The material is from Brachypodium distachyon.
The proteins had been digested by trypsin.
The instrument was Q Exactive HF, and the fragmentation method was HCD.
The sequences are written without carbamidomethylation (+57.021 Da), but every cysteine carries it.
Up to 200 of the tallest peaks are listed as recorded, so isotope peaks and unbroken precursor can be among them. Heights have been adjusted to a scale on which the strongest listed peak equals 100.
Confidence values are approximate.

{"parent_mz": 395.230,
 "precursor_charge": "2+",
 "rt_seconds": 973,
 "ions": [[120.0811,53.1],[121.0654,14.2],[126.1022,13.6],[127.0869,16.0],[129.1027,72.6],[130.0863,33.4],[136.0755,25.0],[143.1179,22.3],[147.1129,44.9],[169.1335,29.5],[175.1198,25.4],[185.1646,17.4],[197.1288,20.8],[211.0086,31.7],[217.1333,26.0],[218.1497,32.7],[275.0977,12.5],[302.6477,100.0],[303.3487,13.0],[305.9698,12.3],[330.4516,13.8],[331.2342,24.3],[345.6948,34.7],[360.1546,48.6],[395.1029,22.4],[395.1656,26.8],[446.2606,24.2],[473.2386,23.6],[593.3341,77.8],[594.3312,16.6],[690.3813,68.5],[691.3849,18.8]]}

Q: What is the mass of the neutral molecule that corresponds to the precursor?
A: 788.445 Da; that is (m/z − 1.00728) times 2.

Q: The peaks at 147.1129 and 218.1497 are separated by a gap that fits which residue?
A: The gap equals 71.0368 and corresponds to alanine (A), which has a residue mass of 71.0371.

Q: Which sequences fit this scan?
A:
* VPFDLAK - 99%

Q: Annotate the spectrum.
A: 120.0811 imm. F, 129.1027 y1-H2O, 130.0863 y1-NH3, 147.1129 y1, 169.1335 a2, 197.1288 b2, 218.1497 y2, 331.2342 y3, 345.6948 y6²⁺, 360.1546 int PFD, 446.2606 y4, 473.2386 int PFDL, 593.3341 y5, 690.3813 y6, 691.3849 y6 iso1

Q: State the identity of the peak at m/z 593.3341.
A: m/z 593.3341 = y5; the last 5 residues (FDLAK), charge 1+.

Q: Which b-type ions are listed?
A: b2.